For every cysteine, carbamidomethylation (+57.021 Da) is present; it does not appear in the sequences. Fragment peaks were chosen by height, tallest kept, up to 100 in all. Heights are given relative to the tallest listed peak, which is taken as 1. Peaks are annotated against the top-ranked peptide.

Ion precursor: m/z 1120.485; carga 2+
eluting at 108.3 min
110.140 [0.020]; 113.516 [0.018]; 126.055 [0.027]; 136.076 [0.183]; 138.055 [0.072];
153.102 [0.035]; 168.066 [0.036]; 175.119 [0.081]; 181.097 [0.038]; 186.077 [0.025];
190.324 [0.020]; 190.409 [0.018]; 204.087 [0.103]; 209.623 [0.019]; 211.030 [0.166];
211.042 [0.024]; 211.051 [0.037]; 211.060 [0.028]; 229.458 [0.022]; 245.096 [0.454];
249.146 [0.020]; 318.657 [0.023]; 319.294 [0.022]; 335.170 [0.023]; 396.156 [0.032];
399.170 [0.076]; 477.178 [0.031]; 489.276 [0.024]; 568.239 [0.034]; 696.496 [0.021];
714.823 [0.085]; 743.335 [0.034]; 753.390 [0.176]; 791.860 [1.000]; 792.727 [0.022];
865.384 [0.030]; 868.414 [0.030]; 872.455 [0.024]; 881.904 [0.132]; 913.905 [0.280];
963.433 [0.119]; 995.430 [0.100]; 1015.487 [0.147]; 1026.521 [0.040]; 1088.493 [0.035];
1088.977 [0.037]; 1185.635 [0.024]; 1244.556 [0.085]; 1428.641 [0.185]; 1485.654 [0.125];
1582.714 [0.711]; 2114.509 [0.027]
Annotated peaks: 136.076 -> Imm-Y, 175.119 -> y1, 245.096 -> int. PM(+15.99), 396.156 -> b3-18, 399.170 -> int. PM(+15.99)PG, 489.276 -> y4, 714.823 -> y13(2+), 743.335 -> y14(2+), 753.390 -> y6, 791.860 -> y15(2+), 865.384 -> y16(2+), 868.414 -> y7, 881.904 -> y17-64(2+), 913.905 -> y17(2+), 963.433 -> y18-64(2+), 995.430 -> y18(2+), 1015.487 -> y8, 1244.556 -> y11, 1428.641 -> y13, 1485.654 -> y14, 1582.714 -> y15
Candidate: YSYPM(+15.99)PGPSGGDFDTYSNIR, high
Mods: oxidation on M5
Theoretical neutral mass: 2238.9528 Da
Cleavages seen: 12 of 19
Protein: Mucin-5B (MUC5B, Q9HC84)

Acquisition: The sample under study is from Homo sapiens. MS2 fragmentation method: HCD.